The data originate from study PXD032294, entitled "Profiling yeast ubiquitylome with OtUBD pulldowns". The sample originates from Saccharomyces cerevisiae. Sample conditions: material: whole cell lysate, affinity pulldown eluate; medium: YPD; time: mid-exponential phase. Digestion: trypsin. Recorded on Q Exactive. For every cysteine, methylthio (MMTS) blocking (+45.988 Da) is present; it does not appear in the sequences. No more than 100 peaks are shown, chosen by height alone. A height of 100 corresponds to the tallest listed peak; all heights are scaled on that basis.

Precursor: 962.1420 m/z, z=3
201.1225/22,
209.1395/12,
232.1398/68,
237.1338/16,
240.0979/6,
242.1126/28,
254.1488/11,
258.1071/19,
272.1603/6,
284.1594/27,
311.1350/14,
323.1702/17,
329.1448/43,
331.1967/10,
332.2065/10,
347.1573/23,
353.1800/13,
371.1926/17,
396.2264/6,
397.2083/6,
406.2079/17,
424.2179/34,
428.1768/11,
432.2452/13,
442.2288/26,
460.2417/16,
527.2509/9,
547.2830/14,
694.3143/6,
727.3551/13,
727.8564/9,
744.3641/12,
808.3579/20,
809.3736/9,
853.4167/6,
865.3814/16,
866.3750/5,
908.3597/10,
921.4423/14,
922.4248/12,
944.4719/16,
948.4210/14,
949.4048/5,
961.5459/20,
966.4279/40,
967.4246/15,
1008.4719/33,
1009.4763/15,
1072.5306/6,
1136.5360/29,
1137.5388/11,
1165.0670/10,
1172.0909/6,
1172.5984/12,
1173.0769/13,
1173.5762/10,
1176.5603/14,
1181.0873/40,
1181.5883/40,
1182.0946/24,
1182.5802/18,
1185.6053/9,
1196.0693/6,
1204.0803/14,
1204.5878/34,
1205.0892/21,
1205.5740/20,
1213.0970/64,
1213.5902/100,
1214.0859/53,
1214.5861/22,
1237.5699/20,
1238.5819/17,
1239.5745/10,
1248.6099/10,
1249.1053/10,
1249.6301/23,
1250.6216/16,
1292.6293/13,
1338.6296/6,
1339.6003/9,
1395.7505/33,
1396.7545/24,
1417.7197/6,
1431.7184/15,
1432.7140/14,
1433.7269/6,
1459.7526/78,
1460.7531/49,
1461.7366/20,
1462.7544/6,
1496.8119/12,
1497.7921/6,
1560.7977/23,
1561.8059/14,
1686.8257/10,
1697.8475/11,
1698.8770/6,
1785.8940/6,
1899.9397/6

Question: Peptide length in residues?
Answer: A total of 27 residues.

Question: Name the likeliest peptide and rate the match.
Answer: LSTSAPSENVNSHTPILQSLNM(+15.99)SLDGR
Posterior probability: 99%

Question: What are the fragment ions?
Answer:
mz,ion
232.1398,y2
547.2830,y5
694.3143,y6
808.3579,y7
921.4423,y8
1008.4719,y9
1136.5360,y10
1249.6301,y11
1459.7526,y13
1560.7977,y14
1697.8475,y15
1248.6099,y23++
201.1225,b2
460.2417,b5
1213.0970,b23++
744.3641,y7-CH4SO
1072.5306,y10-CH4SO
1395.7505,y13-CH4SO
1496.8119,y14-CH4SO
284.1594,b3-H2O
371.1926,b4-H2O
442.2288,b5-H2O
1204.0803,b23-H2O++
1204.5878,b23-NH3++
432.2452,a5
347.1573,internal STSA
428.1768,internal PSEN
1009.4763,y9 M+1
1137.5388,y10 M+1
1205.0892,b23-NH3++ M+1
1213.5902,b23++ M+1
1214.0859,b23++ M+2
1214.5861,b23++ M+3
1249.1053,y23++ M+1
1396.7545,y13-CH4SO M+1
1460.7531,y13 M+1
1561.8059,y14 M+1

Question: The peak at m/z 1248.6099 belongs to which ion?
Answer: m/z 1248.6099 is assigned as y23++, that is, the last 23 residues (APSENVNSHTPILQSLNMSLDGR), charge 2+.